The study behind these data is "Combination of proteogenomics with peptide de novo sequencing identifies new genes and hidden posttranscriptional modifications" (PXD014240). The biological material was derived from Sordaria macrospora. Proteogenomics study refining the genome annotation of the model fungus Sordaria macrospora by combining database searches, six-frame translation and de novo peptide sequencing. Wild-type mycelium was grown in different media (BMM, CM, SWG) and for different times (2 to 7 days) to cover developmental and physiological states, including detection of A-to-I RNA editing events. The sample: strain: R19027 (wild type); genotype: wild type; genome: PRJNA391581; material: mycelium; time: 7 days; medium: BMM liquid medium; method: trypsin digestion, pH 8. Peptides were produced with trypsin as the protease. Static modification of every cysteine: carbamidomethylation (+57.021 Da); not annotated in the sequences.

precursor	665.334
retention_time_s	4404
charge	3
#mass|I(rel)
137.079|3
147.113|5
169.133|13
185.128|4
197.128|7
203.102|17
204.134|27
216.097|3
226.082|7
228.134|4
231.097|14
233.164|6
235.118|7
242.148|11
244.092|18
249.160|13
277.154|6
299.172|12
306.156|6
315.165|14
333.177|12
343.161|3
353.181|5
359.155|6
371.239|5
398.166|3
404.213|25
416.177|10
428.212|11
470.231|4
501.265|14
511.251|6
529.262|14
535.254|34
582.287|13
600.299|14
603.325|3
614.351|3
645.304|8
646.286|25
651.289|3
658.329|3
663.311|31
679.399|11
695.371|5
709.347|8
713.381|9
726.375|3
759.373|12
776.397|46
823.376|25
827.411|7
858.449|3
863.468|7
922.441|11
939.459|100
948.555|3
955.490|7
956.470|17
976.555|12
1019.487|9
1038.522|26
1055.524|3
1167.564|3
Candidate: TEQGIALNEVYLQMAEGK
Assignment confidence: 0.99
Molecular formula: C86H140N22O30S
Monoisotopic mass: 1992.9826 Da
Share of listed intensity explained: 80%
Precursor neutral mass: 1992.980 Da
Matched peaks: y1 (147.113) | y2 (204.134) | y3 (333.177) | y4 (404.213) | y5 (535.254) | y6 (663.311) | y7 (776.397) | y8 (939.459) | y8 2+ (470.231) | y9 (1038.522) | y10 (1167.564) | b2 (231.097) | b3 (359.155) | b4 (416.177) | b5 (529.262) | b6 (600.299) | b7 (713.381) | b9 (956.470) | b10 (1055.524) | y3-H2O (315.165) | y6-H2O (645.304) | y6-NH3 (646.286) | y7-NH3 (759.373) | y8-NH3 (922.441) | b4-H2O (398.166) | b5-H2O (511.251) | b6-H2O (582.287) | b7-H2O (695.371) | a2 (203.102) | a5 (501.265) | IA internal (185.128) | NE-CO internal (216.097) | NE-H2O internal (226.082) | LN internal (228.134) | LQ internal (242.148) | NE internal (244.092) | YL-CO internal (249.160) | YL internal (277.154) | QGI internal (299.172) | NEV internal (343.161) | EQGI internal (428.212)